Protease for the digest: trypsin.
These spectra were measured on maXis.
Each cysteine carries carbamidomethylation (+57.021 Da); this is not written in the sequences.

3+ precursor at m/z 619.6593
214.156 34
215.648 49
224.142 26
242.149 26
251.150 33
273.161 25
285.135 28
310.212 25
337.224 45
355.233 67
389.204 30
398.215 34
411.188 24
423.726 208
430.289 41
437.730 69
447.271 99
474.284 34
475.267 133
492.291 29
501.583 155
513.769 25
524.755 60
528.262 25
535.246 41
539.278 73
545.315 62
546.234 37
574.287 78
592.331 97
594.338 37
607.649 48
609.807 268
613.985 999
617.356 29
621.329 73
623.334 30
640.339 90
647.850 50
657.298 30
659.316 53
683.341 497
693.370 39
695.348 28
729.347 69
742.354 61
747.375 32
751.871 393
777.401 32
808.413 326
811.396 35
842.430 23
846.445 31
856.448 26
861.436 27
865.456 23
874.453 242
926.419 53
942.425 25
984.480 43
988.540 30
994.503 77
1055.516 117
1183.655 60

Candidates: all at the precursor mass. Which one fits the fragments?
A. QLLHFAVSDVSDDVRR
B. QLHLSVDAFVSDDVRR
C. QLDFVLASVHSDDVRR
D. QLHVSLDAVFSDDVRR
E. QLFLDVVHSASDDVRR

The answer is A. The matched b and y ions number 16 for A, 11 for B, 8 for C, 7 for D and 7 for E.

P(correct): 99%
Marked peaks: a2 = 214.156; y3++ = 215.648; b2-H2O = 224.142; b2 = 242.149; int LH = 251.150; y4++ = 273.161; int HF = 285.135; b3-H2O = 337.224; b3 = 355.233; int LHF = 398.215; y7++ = 423.726; y3 = 430.289; b4-H2O = 474.284; b4-NH3 = 475.267; b4 = 492.291; y13+++ = 501.583; y9++ = 524.755; y14+++ = 539.278; y4 = 545.315; y10++ = 574.287; y11++ = 609.807; precursor-NH3+++ = 613.985; y12++ = 683.341; b6-NH3 = 693.370; y6 = 747.375; y13++ = 751.871; y14++ = 808.413; y7 = 846.445; y15-NH3++ = 856.448; b9-NH3 = 994.503